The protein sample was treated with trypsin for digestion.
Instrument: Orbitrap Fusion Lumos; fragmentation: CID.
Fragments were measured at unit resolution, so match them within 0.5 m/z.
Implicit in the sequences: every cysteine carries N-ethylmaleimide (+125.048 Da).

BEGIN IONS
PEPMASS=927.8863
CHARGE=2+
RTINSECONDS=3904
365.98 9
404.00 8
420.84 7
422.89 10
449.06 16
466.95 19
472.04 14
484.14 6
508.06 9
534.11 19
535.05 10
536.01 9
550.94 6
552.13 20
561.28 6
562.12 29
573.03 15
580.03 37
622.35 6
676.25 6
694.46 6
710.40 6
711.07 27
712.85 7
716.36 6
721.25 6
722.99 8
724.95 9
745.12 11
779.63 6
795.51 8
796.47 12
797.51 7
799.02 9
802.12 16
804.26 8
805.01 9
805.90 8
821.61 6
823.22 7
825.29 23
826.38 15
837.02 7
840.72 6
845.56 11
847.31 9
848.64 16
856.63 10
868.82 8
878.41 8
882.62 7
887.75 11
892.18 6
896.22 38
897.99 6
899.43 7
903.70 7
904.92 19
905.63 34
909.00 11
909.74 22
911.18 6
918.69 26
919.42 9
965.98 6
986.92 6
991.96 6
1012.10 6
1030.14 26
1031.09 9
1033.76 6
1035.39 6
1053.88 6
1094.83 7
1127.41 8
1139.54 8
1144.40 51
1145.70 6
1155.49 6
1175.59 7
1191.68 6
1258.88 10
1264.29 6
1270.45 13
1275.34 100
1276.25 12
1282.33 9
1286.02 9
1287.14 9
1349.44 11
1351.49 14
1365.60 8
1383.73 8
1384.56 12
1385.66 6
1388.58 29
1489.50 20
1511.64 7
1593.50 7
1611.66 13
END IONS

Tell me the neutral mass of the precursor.
Result 1853.758 Da; calc: (m/z − 1.00728) × 2.

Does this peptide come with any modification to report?
Negative.

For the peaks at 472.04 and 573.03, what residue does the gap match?
Observed 100.99, residue mass 101.05, matched to threonine (T).

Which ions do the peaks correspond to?
472.04: y3+ | 573.03: y4+ | 802.12: y6+ | 1030.14: y7+ | 1144.40: y8+ | 1275.34: y9+ | 1388.58: y10+ | 1489.50: y11+ | 745.12: y11++ | 365.98: b2+ | 466.95: b3+ | 580.03: b4+ | 711.07: b5+ | 825.29: b6+ | 1282.33: b9+ | 449.06: b3-H2O+ | 562.12: b4-H2O+ | 1264.29: b9-H2O+ | 1593.50: b11-H2O+ | 552.13: a4+ | 918.69: p-H2O++ | 826.38: b6+ iso1 | 1031.09: y7+ iso1 | 1276.25: y9+ iso1

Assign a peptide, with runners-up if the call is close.
1. CHTIMNCTQTCPK (high)

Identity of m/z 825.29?
The peak at m/z 825.29 is assigned to b6+, which represents the first 6 residues (CHTIMN), charge 1+.

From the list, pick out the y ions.
y3, y4, y6, y7, y8, y9, y10 and y11.